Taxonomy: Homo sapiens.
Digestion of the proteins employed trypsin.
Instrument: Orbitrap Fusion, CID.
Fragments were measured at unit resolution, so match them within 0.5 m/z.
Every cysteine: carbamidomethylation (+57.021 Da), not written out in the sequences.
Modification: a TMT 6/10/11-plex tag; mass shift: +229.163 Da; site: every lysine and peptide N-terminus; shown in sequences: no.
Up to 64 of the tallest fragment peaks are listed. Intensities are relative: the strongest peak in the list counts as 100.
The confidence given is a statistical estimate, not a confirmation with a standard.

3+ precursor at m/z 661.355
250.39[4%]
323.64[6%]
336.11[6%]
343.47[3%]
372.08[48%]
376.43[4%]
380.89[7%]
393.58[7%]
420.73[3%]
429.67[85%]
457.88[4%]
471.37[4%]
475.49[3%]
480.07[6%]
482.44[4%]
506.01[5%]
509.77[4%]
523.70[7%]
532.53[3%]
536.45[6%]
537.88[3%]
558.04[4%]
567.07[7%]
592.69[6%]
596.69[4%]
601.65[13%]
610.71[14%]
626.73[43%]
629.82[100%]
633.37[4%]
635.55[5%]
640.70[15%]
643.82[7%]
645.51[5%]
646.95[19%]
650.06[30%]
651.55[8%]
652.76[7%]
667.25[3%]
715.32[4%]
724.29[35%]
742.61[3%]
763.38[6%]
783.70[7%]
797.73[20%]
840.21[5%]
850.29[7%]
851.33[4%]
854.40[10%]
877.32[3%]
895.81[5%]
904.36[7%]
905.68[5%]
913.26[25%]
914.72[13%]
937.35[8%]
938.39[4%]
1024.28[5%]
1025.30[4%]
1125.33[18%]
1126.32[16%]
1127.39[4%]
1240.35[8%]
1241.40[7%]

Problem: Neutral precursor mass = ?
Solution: Computed: 1981.043 Da. Method: (m/z − 1.00728) × 3.

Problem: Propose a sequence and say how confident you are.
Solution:
1. IRQDDTSSSINFLTR (99%)

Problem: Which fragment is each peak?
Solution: 650.06 y5; 763.38 y6; 850.29 y7; 937.35 y8; 1024.28 y9; 1125.33 y10; 1240.35 y11; 429.67 b5 2+; 610.71 b9 2+; 797.73 b12 2+; 854.40 b13 2+; 904.36 b14 2+; 840.21 b5-NH3; 372.08 b4 2+ or y3-NH3; 601.65 b9-NH3 2+ or b9-H2O 2+; 724.29 b11 2+ or b4-H2O; 851.33 y7 iso1; 938.39 y8 iso1; 1025.30 y9 iso1; 1126.32 y10 iso1; 1241.40 y11 iso1

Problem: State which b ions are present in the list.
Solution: b5, b9, b12, b13 and b14.

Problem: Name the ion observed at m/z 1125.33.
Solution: It is y10 at m/z 1125.33: the last 10 residues (TSSSINFLTR), charge 1+.